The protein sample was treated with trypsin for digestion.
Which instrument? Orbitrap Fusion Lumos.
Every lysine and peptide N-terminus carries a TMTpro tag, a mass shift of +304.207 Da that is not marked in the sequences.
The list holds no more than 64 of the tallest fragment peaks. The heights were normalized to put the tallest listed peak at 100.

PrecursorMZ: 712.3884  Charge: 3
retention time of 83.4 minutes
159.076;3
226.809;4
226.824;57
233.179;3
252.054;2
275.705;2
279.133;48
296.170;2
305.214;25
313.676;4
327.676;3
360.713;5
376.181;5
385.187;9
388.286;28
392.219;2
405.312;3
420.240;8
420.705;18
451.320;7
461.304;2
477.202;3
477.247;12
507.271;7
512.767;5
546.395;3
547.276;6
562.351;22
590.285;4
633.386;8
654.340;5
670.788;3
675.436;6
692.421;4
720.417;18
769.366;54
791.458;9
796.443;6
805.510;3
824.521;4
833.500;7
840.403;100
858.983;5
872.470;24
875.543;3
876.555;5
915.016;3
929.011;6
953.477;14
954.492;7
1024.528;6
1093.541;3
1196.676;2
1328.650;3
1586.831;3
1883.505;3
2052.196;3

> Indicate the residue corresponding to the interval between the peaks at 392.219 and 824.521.
A residue mass of 432.302, that of lysine (K) with a TMTpro tag, matches the observed gap of 432.302.

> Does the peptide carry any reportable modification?
Negative.

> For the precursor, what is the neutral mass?
With 1.00728 as the proton mass, (m/z − 1.00728) × 3 = 2134.143 Da.

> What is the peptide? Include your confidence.
DSFDALASAEKLPY [confident, 99%]

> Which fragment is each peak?
159.076 [internal AS]; 279.133 [y2]; 305.214 [tag ion]; 392.219 [y3]; 420.240 [b1]; 507.271 [b2]; 546.395 [internal KL]; 562.351 [internal EK]; 633.386 [internal AEK]; 654.340 [b3]; 675.436 [internal EKL]; 720.417 [internal SAEK]; 769.366 [b4]; 824.521 [y4]; 840.403 [b5]; 872.470 [b11^2+]; 929.011 [b12^2+]; 1024.528 [b7]; 1093.541 [b8-H2O]

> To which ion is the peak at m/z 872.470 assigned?
m/z 872.470 is assigned as b11^2+, that is, the first 11 residues (DSFDALASAEK), charge 2+.

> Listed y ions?
y2, y3 and y4.

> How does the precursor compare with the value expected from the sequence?
Theoretical m/z 712.3887; mass error -0.4 ppm.

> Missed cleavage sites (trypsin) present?
1, on the C-terminal side of K11.